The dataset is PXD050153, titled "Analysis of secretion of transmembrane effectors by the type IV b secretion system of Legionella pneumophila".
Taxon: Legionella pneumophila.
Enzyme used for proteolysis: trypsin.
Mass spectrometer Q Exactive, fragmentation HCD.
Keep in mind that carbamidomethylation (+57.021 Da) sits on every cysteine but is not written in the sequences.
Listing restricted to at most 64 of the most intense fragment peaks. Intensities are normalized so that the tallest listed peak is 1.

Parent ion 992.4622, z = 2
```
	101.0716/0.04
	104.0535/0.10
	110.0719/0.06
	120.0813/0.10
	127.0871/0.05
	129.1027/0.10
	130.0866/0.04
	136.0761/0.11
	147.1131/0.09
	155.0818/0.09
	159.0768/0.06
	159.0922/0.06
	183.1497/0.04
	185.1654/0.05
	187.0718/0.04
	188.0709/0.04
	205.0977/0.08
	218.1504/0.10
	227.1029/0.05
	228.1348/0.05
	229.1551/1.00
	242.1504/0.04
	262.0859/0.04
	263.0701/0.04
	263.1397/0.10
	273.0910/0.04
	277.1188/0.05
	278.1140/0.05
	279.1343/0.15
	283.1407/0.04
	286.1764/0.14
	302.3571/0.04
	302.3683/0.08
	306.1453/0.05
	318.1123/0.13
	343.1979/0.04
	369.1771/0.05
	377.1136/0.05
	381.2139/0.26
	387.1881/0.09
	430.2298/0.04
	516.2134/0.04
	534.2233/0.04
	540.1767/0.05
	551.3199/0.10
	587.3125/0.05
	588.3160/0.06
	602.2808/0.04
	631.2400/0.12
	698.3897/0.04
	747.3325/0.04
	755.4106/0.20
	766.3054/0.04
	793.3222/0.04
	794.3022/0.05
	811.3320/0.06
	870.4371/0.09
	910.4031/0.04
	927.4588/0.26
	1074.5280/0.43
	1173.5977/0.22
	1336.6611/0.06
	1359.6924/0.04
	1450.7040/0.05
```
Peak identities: imm(M) = 104.0535; imm(F) = 120.0813; y1-H2O = 129.1027; y1-NH3 = 130.0866; imm(Y) = 136.0761; y1 = 147.1131; b2 = 159.0768; int(FG) = 205.0977; y2 = 218.1504; int(M(+15.99)N) = 262.0859; int(DM(+15.99)) = 263.0701; int(YV) = 263.1397; int(NY) = 278.1140; b4-H2O = 369.1771; int(DM(+15.99)N) = 377.1136; y3 = 381.2139; b4 = 387.1881; b5-H2O = 516.2134; b5 = 534.2233; int(DM(+15.99)NY) = 540.1767; y5 = 551.3199; b6-NH3 = 631.2400; y6 = 698.3897; b7-CH4SO = 747.3325; y7 = 755.4106; b7-H2O = 793.3222; b7-NH3 = 794.3022; b7 = 811.3320; y8 = 870.4371; b8 = 910.4031; y9 = 927.4588; y10 = 1074.5280; y11 = 1173.5977; y12 = 1336.6611; y13 = 1450.7040
Matches:
* TGLDM(+15.99)NYVFGN(+0.98)GFGIYAK | 0.99
Mods: oxidation on M5 and deamidation on N11
Explained intensity: 56%
Measured neutral mass: 1982.910 Da